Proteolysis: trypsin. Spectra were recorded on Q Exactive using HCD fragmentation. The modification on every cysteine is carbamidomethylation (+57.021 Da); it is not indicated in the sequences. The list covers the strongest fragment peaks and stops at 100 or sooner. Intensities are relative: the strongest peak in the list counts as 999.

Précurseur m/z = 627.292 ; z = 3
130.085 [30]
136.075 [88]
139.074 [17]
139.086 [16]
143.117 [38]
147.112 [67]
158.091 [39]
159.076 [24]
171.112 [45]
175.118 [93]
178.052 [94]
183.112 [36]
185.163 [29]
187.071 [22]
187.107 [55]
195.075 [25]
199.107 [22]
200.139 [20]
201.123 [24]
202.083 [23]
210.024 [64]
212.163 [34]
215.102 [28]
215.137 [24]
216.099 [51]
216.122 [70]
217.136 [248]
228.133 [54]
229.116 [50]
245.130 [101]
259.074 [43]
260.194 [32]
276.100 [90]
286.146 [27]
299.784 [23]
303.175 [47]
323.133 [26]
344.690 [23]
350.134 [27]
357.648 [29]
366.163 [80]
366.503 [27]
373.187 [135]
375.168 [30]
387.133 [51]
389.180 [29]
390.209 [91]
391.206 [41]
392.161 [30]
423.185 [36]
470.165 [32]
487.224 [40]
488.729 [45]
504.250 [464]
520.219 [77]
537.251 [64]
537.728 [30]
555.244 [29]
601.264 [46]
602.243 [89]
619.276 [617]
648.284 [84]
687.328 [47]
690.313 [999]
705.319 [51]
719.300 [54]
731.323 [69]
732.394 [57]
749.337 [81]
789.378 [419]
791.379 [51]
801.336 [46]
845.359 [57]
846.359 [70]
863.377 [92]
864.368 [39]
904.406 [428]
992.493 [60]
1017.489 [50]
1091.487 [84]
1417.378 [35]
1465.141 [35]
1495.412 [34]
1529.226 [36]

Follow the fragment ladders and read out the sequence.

Neutral precursor mass: 1878.854 Da, from m/z 627.292 at charge 3+.

y series, read from the C-terminus, starting from water plus a proton (19.018):
y1 175.118: +156.100 = R
y? 303.175: +128.057 = possibly Q, or A + G (order not shown)
y? 390.209: +87.034 = S
y? 504.250: +114.041 = N
y? 619.276: +115.026 = D
y? 690.313: +71.037 = A
y? 789.378: +99.065 = V
y? 904.406: +115.028 = D
y? 1017.489: +113.083 = L/I
The whole peptide (MH+) lies 862.37 above the last y ion, matching an unresolved gap

b series (read from the N-terminus; start 1.007, a proton):
b2 245.130: +244.123 = possibly F + P, or L/I + M (order not shown)
b3 373.187: +128.057 = Q
b4 520.219: +147.032 = M(+15.99)
b5 648.284: +128.065 = Q
b6 749.337: +101.053 = T
b7 863.377: +114.040 = N
b9 1091.487: +228.110 = possibly D + L/I, or E + V, or M + P (order not shown)

Sequence with mass gaps: [244.123 Da]QM(ox)QTNLDVADNS[128.057 Da]R. L is written for L/I.

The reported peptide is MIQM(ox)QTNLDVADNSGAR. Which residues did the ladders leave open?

MI weighs 244.125, for the gap of 244.123.
GA weighs 128.059, for the gap of 128.057.
Its calculated mass is 1878.856 Da, and the precursor gives 1878.854.

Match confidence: almost certain
Peak identities: [(690.313, "y7"), (619.276, "y6"), (504.250, "y5"), (904.406, "y9"), (789.378, "y8"), (217.136, "a2"), (373.187, "b3"), (245.130, "b2"), (175.118, "y1"), (863.377, "b7"), (390.209, "y4"), (276.100, "internal QM(ox)"), (602.243, "y6-NH3"), (1091.487, "b9"), (648.284, "b5"), (749.337, "b6"), (520.219, "b4"), (731.323, "b6-H2O"), (845.359, "b7-H2O"), (187.107, "internal DV-CO"), (228.133, "internal NL"), (1017.489, "y10"), (229.116, "internal LD"), (303.175, "y3"), (601.264, "y6-H2O"), (171.112, "internal VA"), (487.224, "y5-NH3"), (158.091, "y1-NH3"), (143.117, "internal VA-CO"), (389.180, "internal IQM(ox)"), (215.102, "internal DV"), (286.146, "y3-NH3"), (159.076, "internal AD-CO"), (201.123, "internal LD-CO"), (202.083, "internal NS"), (187.071, "internal AD"), (200.139, "internal NL-CO")]